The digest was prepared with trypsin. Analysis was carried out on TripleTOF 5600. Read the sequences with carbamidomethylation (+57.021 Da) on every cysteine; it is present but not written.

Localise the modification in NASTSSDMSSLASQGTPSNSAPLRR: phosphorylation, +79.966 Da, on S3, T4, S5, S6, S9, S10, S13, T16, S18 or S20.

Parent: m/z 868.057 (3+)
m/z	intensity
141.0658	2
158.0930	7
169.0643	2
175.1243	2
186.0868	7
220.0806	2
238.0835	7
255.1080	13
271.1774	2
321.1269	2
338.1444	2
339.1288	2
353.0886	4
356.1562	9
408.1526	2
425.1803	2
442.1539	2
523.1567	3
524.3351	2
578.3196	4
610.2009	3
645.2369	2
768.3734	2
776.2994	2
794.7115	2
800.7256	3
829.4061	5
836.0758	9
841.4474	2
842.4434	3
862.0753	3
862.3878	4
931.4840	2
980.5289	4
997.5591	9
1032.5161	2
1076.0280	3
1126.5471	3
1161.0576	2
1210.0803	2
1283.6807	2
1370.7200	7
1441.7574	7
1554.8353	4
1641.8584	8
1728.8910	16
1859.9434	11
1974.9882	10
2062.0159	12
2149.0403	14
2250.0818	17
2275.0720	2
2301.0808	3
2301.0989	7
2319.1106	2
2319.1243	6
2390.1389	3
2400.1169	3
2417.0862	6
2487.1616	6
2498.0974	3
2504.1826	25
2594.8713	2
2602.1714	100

With the modification at S3, the peptide reads NAS(+79.97)TSSDMSSLASQGTPSNSAPLRR. Judged by b(3)+ at 353.0886 and y(22)+ at 2250.0818, the fit is to S3 and not to T4. Ion evidence (b(3)+ at 353.0886, y(21)+ at 2149.0403 and y(22)+ at 2250.0818) fits S3, not S5. Judged by y(20)+ at 2062.0159, y(21)+ at 2149.0403 and y(22)+ at 2250.0818, the fit is to S3 and not to S6.

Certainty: probable
Identified fragments: 271.18 [y(4)++] | 997.56 [y(9)+] | 578.32 [y(11)++] | 1283.68 [y(12)+] | 1370.72 [y(13)+] | 1441.76 [y(14)+] | 1554.84 [y(15)+] | 1641.86 [y(16)+] | 1728.89 [y(17)+] | 1859.94 [y(18)+] | 1974.99 [y(19)+] | 2062.02 [y(20)+] | 2149.04 [y(21)+] | 2250.08 [y(22)+] | 2417.09 [y(23)+] | 186.09 [b(2)+] | 353.09 [b(3)+] | 524.34 [y(4)-NH3+] | 980.53 [y(9)-NH3+] | 2319.11 [y(23)-H3PO4+] | 2390.14 [y(24)-H3PO4+] | 255.11 [b(3)-H3PO4+] | 356.16 [b(4)-H3PO4+] | 523.16 [b(5)-H2O+] | 645.24 [b(7)-H3PO4+] | 776.30 [b(8)-H3PO4+] | 158.09 [a(2)+] | 862.39 [prec-NH3+++] | 2602.17 [prec+]